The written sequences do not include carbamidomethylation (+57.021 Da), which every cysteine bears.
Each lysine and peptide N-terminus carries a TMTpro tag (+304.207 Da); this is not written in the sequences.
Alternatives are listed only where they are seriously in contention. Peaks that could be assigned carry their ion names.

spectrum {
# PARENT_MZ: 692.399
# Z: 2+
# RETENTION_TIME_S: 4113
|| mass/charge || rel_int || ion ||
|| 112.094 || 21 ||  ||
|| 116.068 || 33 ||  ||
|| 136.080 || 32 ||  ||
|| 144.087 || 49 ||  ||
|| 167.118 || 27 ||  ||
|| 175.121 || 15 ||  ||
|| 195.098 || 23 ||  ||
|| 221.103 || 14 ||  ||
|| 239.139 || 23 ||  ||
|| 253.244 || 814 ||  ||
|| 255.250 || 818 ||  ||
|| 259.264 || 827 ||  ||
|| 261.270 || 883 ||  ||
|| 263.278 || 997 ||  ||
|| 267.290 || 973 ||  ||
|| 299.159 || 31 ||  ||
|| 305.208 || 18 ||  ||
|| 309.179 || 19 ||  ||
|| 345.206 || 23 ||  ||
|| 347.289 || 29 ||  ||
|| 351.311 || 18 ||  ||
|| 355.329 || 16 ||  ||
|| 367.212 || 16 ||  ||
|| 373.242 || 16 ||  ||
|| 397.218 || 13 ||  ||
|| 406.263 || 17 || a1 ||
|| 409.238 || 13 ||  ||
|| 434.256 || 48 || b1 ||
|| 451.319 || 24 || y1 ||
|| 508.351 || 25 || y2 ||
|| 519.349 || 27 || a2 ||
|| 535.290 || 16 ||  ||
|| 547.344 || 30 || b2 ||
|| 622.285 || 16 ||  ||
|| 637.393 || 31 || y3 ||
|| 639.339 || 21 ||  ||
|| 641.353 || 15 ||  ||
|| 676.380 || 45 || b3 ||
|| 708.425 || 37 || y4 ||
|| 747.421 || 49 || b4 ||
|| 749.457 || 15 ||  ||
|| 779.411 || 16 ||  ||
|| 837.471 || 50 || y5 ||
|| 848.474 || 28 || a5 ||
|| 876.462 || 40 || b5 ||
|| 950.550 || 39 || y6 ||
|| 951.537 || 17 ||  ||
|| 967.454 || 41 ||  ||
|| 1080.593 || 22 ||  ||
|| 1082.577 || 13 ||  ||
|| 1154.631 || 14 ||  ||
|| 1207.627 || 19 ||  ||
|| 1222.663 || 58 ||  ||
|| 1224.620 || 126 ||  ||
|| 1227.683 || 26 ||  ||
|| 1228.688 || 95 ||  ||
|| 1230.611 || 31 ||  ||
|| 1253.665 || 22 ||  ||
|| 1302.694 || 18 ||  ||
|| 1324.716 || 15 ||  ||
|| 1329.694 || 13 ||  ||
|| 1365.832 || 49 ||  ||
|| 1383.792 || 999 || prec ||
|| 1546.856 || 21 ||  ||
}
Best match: ELEAEGK [70%]; else EIEAEGK [20%]

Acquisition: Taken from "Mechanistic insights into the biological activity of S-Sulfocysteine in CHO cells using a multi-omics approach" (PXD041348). Sample origin: Cricetulus griseus. Recorded for this sample: run type: fraction series; strain: CHO-K1 GS; material: cells; extract: tryptic peptides, high pH reversed-phase fraction; fraction: fraction 1. Digestion was done with trypsin. The instrument was timsTOF Pro.